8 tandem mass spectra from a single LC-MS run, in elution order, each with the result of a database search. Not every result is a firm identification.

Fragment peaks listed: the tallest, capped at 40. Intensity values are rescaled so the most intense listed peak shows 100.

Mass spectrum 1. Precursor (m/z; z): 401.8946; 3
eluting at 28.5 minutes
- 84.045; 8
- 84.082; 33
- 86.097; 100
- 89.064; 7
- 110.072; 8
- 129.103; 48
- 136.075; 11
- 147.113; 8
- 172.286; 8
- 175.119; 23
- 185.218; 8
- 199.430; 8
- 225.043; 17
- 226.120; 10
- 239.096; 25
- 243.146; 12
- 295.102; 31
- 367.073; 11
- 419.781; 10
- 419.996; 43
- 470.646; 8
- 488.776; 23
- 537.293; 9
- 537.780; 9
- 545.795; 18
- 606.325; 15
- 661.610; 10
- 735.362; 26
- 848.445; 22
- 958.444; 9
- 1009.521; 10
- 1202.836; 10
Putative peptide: none found

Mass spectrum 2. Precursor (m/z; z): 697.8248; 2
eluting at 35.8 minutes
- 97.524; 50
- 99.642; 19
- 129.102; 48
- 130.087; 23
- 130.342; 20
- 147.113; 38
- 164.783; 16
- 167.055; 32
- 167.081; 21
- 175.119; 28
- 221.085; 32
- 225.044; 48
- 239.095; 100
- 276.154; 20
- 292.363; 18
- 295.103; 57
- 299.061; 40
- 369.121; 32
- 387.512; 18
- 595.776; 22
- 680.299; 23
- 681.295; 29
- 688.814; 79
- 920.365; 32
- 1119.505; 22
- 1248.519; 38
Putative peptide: unassigned

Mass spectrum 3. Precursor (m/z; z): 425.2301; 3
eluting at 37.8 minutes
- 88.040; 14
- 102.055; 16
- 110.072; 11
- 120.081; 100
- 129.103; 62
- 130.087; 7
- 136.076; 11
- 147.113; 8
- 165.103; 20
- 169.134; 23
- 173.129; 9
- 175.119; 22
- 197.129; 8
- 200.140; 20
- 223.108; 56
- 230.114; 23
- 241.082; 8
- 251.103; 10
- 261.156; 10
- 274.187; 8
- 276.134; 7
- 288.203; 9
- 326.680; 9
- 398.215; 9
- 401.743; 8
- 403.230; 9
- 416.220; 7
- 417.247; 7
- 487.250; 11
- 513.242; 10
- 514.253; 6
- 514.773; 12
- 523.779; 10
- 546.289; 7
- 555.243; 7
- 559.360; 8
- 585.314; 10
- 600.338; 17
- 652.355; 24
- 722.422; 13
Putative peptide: NIEDKKEELR
Confidence in the match: 90%
Monoisotopic mass: 1272.6674 Da
Fragment ions: 88.040 is imm(D); 102.055 is imm(E); 175.119 is y1; 200.140 is a2; 288.203 is y2; 401.743 is y6^2+; 417.247 is y3; 514.773 is y8-18^2+; 523.779 is y8^2+; 546.289 is y4

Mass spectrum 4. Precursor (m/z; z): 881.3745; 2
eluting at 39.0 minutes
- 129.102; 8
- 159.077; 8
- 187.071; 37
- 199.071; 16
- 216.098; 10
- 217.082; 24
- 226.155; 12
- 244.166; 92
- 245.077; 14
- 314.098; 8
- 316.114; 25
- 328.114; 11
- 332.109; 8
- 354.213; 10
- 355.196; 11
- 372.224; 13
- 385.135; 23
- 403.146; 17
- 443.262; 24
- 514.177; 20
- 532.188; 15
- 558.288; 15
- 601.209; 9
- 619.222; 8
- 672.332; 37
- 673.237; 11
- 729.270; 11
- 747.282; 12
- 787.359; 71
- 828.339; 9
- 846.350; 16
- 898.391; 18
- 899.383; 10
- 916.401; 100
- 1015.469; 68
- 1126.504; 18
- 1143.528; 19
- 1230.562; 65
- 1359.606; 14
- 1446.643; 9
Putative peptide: no reliable match
Part of the spectrum fits: ADESESQVENNDAQPK (2+), giving 187.071 is b2; 244.166 is y2; 316.114 is b3; 372.224 is y3; 403.146 is b4; 443.262 is y4; 532.188 is b5; 558.288 is y5; 619.222 is b6; 672.332 is y6; 747.282 is b7; 846.350 is b8

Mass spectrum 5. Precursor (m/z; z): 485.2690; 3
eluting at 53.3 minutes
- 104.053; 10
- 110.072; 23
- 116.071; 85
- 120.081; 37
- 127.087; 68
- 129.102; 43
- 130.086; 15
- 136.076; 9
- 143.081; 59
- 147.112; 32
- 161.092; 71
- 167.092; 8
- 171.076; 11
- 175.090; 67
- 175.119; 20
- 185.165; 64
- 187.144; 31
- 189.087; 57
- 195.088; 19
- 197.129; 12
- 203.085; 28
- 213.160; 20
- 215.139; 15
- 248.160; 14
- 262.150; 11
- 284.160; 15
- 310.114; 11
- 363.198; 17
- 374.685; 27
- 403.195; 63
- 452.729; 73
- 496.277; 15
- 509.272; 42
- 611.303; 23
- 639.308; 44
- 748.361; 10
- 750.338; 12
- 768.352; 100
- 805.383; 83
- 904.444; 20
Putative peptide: no peptide assigned

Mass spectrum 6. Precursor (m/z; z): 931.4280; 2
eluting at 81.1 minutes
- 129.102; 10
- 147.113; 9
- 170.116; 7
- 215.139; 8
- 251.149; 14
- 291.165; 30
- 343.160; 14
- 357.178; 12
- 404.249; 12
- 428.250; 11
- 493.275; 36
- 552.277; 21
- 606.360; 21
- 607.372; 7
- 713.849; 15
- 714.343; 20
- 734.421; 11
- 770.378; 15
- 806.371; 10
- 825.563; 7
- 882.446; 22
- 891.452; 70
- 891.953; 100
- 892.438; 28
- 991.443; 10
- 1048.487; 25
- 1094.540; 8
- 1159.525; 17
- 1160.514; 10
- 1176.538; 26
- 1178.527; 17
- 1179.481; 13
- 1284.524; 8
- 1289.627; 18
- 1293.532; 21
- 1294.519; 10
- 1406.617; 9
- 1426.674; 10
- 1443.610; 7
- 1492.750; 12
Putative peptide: none found

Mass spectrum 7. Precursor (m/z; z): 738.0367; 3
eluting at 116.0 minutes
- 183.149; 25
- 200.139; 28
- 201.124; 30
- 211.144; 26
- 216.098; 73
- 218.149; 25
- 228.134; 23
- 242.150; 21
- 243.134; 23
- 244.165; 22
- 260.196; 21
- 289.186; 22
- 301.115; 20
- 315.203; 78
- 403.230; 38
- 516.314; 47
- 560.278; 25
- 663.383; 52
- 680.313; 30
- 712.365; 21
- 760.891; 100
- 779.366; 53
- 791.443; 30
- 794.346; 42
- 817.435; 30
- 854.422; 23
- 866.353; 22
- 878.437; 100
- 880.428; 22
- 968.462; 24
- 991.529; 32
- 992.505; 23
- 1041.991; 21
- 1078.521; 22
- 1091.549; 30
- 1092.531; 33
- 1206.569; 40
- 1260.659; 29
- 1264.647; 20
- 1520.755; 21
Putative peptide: unidentified

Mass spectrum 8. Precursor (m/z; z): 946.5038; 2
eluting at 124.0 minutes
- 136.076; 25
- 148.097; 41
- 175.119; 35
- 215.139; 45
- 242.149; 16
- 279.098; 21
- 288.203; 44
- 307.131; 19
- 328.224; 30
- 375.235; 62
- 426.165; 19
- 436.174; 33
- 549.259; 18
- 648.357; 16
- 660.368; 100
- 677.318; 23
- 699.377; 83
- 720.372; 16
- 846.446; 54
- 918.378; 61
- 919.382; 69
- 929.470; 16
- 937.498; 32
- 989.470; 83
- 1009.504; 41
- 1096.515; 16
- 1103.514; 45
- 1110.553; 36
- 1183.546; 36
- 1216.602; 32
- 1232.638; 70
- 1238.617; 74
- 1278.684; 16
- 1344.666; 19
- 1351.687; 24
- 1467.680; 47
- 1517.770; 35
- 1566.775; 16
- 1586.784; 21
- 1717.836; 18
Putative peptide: unknown

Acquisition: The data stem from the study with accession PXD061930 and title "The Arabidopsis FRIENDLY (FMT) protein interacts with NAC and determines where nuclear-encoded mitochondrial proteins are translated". The analysed material came from Arabidopsis thaliana. Sample conditions: material: seedlings; time: 8 days growth, 6 h biotin labelling; medium: liquid medium; extract: streptavidin-purified biotinylated proteins, on-bead trypsin digest. Enzyme used for proteolysis: trypsin. Measurements were performed with Q Exactive Plus as the instrument.